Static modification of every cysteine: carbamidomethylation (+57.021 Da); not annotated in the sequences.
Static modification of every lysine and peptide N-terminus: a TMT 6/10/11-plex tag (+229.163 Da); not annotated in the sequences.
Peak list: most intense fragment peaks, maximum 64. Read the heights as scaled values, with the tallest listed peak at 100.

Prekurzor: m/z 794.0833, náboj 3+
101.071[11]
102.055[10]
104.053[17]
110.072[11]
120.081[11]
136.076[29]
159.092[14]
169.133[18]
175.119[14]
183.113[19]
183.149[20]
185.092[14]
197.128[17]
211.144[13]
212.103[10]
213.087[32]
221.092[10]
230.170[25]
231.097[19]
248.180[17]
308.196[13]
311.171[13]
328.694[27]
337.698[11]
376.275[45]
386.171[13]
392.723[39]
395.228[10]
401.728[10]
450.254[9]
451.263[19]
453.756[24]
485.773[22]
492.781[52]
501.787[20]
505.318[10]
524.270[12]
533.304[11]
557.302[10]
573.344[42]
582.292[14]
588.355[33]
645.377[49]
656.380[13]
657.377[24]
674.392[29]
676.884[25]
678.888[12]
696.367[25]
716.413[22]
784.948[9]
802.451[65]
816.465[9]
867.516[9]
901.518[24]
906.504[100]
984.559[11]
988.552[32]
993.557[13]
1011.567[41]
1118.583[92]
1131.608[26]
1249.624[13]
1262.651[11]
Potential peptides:
1) ETLTQVTEMPDPIYSALSR - 99%
PTMs: only the fixed ones
Elemental formula: C101[13C]4H171N24[15N]O35S
Theoretical neutral mass: 2379.2195 Da
Error: +3.6 ppm
Share of listed intensity explained: 41%
Cleavages seen: 10 of 18
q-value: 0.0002
Neutral mass: 2379.228 Da
Stretches of unproven order: E1-L3, T7-E8, P10-D11, P12-I13, S15-S18
Annotation:
Q immonium 101.07
E immonium 102.06
M immonium 104.05
Y immonium 136.08
y1 175.12
whole tag 230.17
y8(2+) 453.76
y5 533.30
b3 573.34
b4-18 656.38
b4 674.39
y6 696.37
b5 802.45
b6 901.52
y8 906.50
b7-18 984.56
y10 1118.58
b8 1131.61
y11 1249.62
b9 1262.65

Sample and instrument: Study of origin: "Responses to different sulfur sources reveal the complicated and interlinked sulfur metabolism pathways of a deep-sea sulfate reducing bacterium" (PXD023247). Sample species: Oceanidesulfovibrio marinus. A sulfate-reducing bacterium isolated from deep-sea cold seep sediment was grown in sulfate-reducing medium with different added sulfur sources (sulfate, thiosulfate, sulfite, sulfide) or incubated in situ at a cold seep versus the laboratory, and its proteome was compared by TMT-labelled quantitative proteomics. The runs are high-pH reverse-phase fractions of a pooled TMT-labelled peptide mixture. The sample: run type: fraction series; strain: CS1; material: cells. The protease here was trypsin. Instrument: Q Exactive Plus; fragmentation: HCD.